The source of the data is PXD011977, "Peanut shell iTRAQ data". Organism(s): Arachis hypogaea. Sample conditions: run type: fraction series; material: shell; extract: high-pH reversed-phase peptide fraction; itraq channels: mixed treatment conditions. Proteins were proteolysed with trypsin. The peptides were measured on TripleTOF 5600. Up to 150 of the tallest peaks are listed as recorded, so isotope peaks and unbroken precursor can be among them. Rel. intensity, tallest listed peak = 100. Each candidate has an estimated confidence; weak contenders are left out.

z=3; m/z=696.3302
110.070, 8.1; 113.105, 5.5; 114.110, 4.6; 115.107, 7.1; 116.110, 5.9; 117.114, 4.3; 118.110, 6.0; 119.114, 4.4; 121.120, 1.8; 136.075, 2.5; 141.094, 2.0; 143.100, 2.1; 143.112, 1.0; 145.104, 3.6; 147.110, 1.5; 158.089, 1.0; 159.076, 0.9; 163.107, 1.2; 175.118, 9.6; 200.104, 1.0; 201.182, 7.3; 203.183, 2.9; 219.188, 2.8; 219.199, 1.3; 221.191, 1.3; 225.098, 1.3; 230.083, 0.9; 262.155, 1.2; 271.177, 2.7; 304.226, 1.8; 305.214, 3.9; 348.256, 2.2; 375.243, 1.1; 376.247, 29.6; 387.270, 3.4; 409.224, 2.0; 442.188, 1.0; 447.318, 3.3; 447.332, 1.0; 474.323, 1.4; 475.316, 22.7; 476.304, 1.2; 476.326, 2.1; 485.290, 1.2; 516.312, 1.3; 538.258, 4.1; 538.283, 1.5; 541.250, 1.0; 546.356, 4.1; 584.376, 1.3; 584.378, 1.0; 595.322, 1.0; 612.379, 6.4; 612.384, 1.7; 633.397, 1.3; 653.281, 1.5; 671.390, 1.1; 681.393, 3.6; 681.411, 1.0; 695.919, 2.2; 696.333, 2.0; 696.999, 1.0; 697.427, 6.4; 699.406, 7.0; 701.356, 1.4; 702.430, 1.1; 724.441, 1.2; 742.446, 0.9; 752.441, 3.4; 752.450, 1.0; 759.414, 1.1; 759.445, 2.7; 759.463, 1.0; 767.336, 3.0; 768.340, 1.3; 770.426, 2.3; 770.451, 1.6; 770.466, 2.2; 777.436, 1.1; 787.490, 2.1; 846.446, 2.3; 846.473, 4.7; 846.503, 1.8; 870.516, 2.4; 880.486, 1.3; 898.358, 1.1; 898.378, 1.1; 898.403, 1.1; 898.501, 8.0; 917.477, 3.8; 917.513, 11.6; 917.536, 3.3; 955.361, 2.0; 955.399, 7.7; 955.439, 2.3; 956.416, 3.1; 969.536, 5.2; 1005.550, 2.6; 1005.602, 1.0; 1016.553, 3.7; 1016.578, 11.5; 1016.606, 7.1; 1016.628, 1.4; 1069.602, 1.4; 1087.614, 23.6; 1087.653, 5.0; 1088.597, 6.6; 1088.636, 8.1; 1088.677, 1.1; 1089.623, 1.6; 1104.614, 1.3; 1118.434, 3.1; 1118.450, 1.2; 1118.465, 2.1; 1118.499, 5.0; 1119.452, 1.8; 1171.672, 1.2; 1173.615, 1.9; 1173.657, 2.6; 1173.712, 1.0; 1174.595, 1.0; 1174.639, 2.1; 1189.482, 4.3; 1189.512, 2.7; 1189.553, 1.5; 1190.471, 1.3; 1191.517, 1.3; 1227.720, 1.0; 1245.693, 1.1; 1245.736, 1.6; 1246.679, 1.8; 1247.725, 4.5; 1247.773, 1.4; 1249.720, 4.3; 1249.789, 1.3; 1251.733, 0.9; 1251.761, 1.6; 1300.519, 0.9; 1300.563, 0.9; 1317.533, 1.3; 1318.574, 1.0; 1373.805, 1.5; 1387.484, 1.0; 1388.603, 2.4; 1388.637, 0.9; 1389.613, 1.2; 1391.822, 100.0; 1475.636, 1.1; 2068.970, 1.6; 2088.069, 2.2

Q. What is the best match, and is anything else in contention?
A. [iTRAQ8plex]-AVHSAQAYGMNDEFSR
Chance of being right: 99%
Lower-ranked matches: none in contention

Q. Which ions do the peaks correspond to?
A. y1 at 175.118, y2 at 262.155, y3 at 409.224, y4 at 538.258, y5 at 653.281, y6 at 767.336, y7 at 898.378, y8 at 955.399, y9 at 1118.450, y10 at 1189.482, y11 at 1317.533, y12 at 1388.603, y13 at 1475.636, b1 at 376.247, b2 at 475.316, b3 at 612.379, b4 at 699.406, b5 at 770.451, b6 at 898.501, b7 at 969.536, b9 2+ at 595.322, y1-NH3 at 158.089, y11-NH3 at 1300.519, b4-H2O at 681.393, b5-H2O at 752.441, b6-H2O at 880.486, a1 at 348.256, a2 at 447.318, a3 at 584.376, a5 at 742.446, p 3+ at 696.333, H immonium at 110.070, Y immonium at 136.075, whole tag at 305.214, tag reporter at 113.105, tag reporter at 114.110, tag reporter at 115.107, tag reporter at 116.110, tag reporter at 117.114, tag reporter at 118.110, tag reporter at 119.114, tag reporter at 121.120, y6 iso1 at 768.340, y12 iso1 at 1389.613

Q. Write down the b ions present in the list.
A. b1, b2, b3, b4, b5, b6, b7 and b9.